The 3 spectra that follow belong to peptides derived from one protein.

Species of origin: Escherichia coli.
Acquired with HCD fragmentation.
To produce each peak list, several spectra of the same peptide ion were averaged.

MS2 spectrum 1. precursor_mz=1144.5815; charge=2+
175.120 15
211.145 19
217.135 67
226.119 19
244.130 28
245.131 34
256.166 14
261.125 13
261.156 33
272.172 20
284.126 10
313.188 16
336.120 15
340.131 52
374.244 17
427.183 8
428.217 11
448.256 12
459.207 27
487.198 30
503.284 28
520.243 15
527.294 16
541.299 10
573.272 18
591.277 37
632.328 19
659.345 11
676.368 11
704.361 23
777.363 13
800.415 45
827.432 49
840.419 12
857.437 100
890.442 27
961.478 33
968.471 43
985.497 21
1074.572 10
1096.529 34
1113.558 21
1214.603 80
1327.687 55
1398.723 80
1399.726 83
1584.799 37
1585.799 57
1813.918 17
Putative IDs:
1) AALGYDLWALTQQGPAEELNK [confident, 99%]
What each peak is: 857.437 y8, 1399.726 y13 iso1, 1214.603 y11, 1398.723 y13, 1585.799 b15, 1327.687 y12, 800.415 y7, 968.471 y9-NH3, 1584.799 y14, 591.277 b6, 1096.529 y10-NH3, 961.478 b9, 261.156 y2, 244.130 y2-NH3, 503.284 y4, 890.442 b8, 704.361 b7, 985.497 y9, 1113.558 y10, 632.328 y5, 226.119 internal GPA, 573.272 b6-H2O, 374.244 y3, 313.188 b4, 336.120 internal GYD, 256.166 b3, 840.419 y8-NH3, 676.368 a7, 1074.572 b10, 427.183 internal PAEE

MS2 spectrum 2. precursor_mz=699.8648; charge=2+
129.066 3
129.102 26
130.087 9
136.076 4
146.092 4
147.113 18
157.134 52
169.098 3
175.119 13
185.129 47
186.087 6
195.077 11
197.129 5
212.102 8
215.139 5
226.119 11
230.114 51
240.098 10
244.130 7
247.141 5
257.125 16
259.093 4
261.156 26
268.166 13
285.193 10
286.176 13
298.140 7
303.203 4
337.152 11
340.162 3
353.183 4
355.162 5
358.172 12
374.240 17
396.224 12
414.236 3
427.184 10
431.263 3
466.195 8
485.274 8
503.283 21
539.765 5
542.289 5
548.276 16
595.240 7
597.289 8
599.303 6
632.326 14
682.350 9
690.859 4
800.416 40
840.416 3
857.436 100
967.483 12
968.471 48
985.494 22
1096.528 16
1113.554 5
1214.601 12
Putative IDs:
1) ALTQQGPAEELNK [confident, 99%]
What each peak is: 857.436 y8, 157.134 a2, 230.114 internal TQ, 968.471 y9-NH3, 185.129 b2, 800.416 y7, 129.102 y1-H2O, 261.156 y2, 985.494 y9, 503.283 y4, 147.113 y1, 374.240 y3, 257.125 internal QQ, 548.276 y10-H2O²⁺, 1096.528 y10-NH3, 632.326 y5, 268.166 b3-H2O, 286.176 b3, 1214.601 y11, 396.224 b4-H2O, 967.483 y9-H2O, 358.172 internal TQQ, 226.119 internal GPA, 427.184 internal PAEE, 130.087 y1-NH3, 212.102 internal TQ-H2O, 485.274 y4-H2O, 244.130 y2-NH3, 298.140 internal PAE, 186.087 internal QG, 542.289 b5, 355.162 internal GPAE, 215.139 internal LT, 1113.554 y10, 197.129 internal LT-H2O, 690.859 parent-H2O²⁺, 259.093 internal EE, 840.416 y8-NH3, 414.236 b4, 340.162 internal TQQ-H2O, 169.098 internal PA

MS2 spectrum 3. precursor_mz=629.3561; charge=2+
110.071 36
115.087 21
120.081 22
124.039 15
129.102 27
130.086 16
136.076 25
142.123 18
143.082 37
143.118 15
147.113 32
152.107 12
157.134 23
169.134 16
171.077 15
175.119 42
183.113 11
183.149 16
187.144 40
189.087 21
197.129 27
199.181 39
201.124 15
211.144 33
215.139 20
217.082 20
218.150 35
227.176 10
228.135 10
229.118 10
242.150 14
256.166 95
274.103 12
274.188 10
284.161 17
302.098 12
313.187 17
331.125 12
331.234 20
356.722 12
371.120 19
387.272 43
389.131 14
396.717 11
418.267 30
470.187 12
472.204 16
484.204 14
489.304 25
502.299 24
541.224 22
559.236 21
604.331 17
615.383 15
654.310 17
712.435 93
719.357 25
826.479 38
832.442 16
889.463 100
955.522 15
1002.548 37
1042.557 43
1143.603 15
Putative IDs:
1) AAIIGLDDASIAK [confident, 99%]
What each peak is: 889.463 y9, 256.166 b3, 143.082 b2, 1002.548 y10, 218.150 y2, 147.113 y1, 418.267 y4, 129.102 y1-H2O, 489.304 y5, 719.357 y7, 115.087 a2, 331.234 y3, 604.331 y6, 832.442 y8, 130.086 y1-NH3, 201.124 y2-NH3, 389.131 internal DDAS, 274.103 internal DAS, 302.098 internal DDA

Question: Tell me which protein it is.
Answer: Malonyl CoA-acyl carrier protein transacylase (fabD, P0AAI9).

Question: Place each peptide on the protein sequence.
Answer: AALGYDLWALTQQGPAEELNK (38-58), ALTQQGPAEELNK (46-58), AAIIGLDDASIAK (133-145).

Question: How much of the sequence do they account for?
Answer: 34 of the 309 residues, or 11%.